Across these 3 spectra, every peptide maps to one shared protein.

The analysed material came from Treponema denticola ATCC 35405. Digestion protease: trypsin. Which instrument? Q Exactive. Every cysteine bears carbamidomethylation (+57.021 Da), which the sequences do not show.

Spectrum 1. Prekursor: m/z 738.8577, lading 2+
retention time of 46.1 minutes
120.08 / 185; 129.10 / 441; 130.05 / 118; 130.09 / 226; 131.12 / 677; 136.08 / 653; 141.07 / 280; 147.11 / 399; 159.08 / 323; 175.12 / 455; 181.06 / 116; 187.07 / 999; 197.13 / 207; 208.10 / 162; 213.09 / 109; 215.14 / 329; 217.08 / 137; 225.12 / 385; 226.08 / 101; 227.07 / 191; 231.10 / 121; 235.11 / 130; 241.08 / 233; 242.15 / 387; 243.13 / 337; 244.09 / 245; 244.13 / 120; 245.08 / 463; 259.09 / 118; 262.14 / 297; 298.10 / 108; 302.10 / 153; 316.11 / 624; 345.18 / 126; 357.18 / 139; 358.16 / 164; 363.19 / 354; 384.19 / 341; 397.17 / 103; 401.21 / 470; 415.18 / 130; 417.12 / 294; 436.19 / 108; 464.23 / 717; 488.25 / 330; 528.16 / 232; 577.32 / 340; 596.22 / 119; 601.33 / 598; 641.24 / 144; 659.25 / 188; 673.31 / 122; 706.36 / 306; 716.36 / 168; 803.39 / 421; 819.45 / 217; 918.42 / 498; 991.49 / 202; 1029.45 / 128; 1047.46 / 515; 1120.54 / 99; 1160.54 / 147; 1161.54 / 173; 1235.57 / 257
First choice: IQDEGDIEITTDK
Probability: 0.99
Competing matches: -
What each peak is:
mz,ion
129.10,y1-H2O
130.09,y1-NH3
147.11,y1
225.12,b2-NH3
242.15,b2
244.13,y2-H2O
262.14,y2
302.10,int. DEG
345.18,y3-H2O
357.18,b3
358.16,int. DIE
363.19,y3
415.18,int. EGDI
417.12,int. DEGD
464.23,y4
577.32,y5
641.24,b6-NH3
673.31,y12-H2O 2+
706.36,y6
819.45,y7
991.49,y9
1120.54,y10
1235.57,y11

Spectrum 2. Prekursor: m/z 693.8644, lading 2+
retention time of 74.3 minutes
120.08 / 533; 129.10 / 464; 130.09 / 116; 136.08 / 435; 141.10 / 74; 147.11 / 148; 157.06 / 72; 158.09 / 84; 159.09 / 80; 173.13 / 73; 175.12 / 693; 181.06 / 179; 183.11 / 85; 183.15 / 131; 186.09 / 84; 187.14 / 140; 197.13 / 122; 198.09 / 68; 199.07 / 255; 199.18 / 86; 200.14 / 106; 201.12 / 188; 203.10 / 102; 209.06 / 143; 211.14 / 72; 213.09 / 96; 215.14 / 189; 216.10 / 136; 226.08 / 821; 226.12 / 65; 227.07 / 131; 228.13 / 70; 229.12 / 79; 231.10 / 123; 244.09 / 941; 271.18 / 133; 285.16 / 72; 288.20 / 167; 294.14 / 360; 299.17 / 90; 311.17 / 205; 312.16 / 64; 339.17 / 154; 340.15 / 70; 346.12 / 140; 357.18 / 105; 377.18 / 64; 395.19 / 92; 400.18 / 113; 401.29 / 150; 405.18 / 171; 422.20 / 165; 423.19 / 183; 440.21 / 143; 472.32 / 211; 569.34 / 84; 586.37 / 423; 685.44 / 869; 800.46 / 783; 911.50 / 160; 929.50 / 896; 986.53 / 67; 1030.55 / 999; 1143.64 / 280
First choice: ENLTEDVNALIR
Probability: 0.99
Competing matches: -
What each peak is:
mz,ion
158.09,y1-NH3
175.12,y1
186.09,int. NA
187.14,int. LT-CO
197.13,int. LT-H2O
200.14,int. NL-CO
203.10,int. TE-CO
213.09,int. TE-H2O
215.14,int. LT
216.10,a2
226.08,b2-H2O
227.07,b2-NH3
228.13,int. NL
231.10,int. TE
244.09,b2
271.18,y2-NH3
285.16,int. VNA
288.20,y2
299.17,int. NAL
339.17,b3-H2O
340.15,b3-NH3
346.12,int. TED
357.18,b3
400.18,int. DVNA
401.29,y3
440.21,b4-H2O
472.32,y4
569.34,y5-NH3
586.37,y5
685.44,y6
800.46,y7
911.50,y8-H2O
929.50,y8
1030.55,y9
1143.64,y10

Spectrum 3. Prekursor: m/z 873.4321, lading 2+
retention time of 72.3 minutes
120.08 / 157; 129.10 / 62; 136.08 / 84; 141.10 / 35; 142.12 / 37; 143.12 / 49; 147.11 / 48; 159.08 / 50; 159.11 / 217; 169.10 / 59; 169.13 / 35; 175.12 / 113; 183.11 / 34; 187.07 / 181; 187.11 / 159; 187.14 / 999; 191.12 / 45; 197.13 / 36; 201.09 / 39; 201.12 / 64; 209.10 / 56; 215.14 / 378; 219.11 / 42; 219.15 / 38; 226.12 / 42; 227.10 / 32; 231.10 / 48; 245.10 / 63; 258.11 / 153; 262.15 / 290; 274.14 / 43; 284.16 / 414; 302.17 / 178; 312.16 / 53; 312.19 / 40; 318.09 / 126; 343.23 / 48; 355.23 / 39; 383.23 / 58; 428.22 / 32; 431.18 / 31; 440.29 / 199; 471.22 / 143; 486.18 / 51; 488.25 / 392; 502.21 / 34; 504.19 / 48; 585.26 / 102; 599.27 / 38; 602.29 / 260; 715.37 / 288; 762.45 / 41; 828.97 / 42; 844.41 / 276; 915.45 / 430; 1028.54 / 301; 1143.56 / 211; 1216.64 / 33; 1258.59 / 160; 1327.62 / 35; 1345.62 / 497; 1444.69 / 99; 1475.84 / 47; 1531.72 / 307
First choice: TISVSDDLAELNPESR
Probability: 0.99
Competing matches: -
What each peak is:
mz,ion
159.11,int. SV-CO
169.10,int. SV-H2O
175.12,y1
183.11,int. IS-H2O
187.11,int. SV
187.14,a2
197.13,b2-H2O
201.09,int. AE
201.12,int. IS
215.14,b2
227.10,int. PE
262.15,y2
274.14,int. SVS
284.16,b3-H2O
302.17,b3
318.09,int. SDD
383.23,b4-H2O
428.22,int. AELN
431.18,int. SDDL
471.22,y4-NH3
488.25,y4
585.26,y5-NH3
602.29,y5
715.37,y6
844.41,y7
915.45,y8
1028.54,y9
1143.56,y10
1258.59,y11
1327.62,y12-H2O
1345.62,y12
1444.69,y13
1531.72,y14

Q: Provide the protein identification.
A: Uncharacterized protein (TDE_0585, Q73Q59).

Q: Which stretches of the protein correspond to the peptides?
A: IQDEGDIEITTDK (69-81), TISVSDDLAELNPESR (129-144), ENLTEDVNALIR (559-570).

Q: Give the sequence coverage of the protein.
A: They account for 41 of the protein's 628 residues (7%).